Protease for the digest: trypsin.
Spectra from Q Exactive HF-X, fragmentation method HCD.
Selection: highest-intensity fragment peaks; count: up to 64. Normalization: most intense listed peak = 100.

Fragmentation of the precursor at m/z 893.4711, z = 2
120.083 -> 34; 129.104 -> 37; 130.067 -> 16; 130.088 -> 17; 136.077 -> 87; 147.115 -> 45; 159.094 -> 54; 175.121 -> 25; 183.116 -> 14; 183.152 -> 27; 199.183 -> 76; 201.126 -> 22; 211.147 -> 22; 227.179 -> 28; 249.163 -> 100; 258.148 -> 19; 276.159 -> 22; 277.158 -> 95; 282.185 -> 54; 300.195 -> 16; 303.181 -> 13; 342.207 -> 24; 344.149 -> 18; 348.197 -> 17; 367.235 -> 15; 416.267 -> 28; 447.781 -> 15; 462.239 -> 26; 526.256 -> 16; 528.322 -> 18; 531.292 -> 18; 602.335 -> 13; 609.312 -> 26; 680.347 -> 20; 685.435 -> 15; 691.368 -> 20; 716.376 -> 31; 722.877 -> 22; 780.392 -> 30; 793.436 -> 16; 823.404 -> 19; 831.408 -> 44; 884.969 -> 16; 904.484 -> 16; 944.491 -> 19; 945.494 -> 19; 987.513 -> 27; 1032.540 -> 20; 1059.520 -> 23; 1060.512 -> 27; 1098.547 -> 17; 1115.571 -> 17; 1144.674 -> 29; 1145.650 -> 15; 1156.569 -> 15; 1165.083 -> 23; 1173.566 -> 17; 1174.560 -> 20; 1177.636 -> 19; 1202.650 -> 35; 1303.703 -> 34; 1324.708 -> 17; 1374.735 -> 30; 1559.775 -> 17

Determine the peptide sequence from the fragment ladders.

The uncharged mass of the precursor at m/z 893.4711 (2+) is 1784.928 Da.

Series: y; read from: C-terminus; start: water plus a proton (19.018):
y1 147.115: +128.097 = K
y2 276.159: +129.044 = E
y3 462.239: +186.080 = W
y4 609.312: +147.073 = F
y5 680.347: +71.035 = A
y6 793.436: +113.089 = L/I
y ion 987.513: +194.077 = possibly G + H
y ion 1115.571: +128.058 = Q
y ion 1559.775: +444.204 = a gap that this step does not resolve
Taking the last y ion from MH+ leaves 226.16 = possibly L/I + L/I

b fragments, read from the N-terminus, starting with one proton (1.007):
b2 227.179: +226.172 = possibly L/I + L/I
b3 342.207: +115.028 = D
b ion 1177.636: +835.429 = a gap that this step does not resolve
b ion 1324.708: +147.072 = F
Remainder from the last b ion to MH+ minus water: 443.22 = a gap that this step does not resolve

Joining the ladders at b 342.207 and y 1115.571: 329.16 = a gap that this step does not resolve

Result: [226.172]D[329.16]Q[194.077]LAFWEK, incomplete where a mass is shown. I and L are not distinguished.

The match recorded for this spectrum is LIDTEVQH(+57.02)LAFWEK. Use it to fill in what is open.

226.172 Da is LI, whose residues add up to 226.168.
329.16 Da is TEV, whose residues add up to 329.159.
194.077 Da is H(+57.02), whose residues add up to 194.080.
Whole peptide: calculated 1784.910 Da, measured 1784.928.

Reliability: 90%
Fragment matches: imm(F) = 120.08, y(1)-H2O = 129.10, y(1)-NH3 = 130.09, y(1) = 147.12, imm(W) = 159.09, a(2) = 199.18, b(2) = 227.18, y(2)-H2O = 258.15, y(2) = 276.16, b(3) = 342.21, y(3) = 462.24, y(4) = 609.31, y(5) = 680.35, y(11)²⁺ = 722.88, y(12)²⁺ = 780.39, y(6) = 793.44, parent-NH3²⁺ = 884.97, y(7) = 987.51, y(8)-NH3 = 1098.55, y(8) = 1115.57, b(10) = 1177.64, b(11) = 1324.71, y(12) = 1559.78